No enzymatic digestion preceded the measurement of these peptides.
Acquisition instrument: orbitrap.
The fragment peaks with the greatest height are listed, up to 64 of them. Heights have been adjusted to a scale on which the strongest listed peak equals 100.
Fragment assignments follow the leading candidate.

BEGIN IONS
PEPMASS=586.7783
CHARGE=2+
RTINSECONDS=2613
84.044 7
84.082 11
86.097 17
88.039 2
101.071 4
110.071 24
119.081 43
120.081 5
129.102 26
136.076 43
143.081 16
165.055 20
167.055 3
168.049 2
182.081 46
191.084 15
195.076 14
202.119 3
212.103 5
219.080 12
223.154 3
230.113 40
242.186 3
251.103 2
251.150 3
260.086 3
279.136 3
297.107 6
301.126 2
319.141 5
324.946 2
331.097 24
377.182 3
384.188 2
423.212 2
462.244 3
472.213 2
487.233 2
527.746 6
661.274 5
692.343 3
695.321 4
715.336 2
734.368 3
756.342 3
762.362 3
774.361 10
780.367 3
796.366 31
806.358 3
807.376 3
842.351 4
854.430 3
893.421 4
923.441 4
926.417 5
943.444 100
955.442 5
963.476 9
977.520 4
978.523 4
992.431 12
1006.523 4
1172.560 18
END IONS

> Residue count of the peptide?
Number of residues: 9.

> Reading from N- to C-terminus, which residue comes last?
Tyrosine [Y].

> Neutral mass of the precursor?
In daltons, 1171.542, from (m/z − 1.00728) × 2.

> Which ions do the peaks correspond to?
Q-NH3 immonium 84.044 | Q immonium 101.071 | H immonium 110.071 | F immonium 120.081 | Y immonium 136.076 | y1 182.081 | a2 202.119 | b2-H2O 212.103 | b2 230.113 | y2 319.141 | b3 377.182 | internal FTGR 462.244 | b8-H2O++ 487.233 | y8-NH3++ 527.746 | y5 695.321 | y6 796.366 | b7 854.430 | y7-NH3 926.417 | y7 943.444

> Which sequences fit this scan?
1. TQFTGRYHY (0.99)

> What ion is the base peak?
Peak m/z 943.444 -> y7: the last 7 residues (FTGRYHY), charge 1+.

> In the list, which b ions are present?
b2, b3 and b7.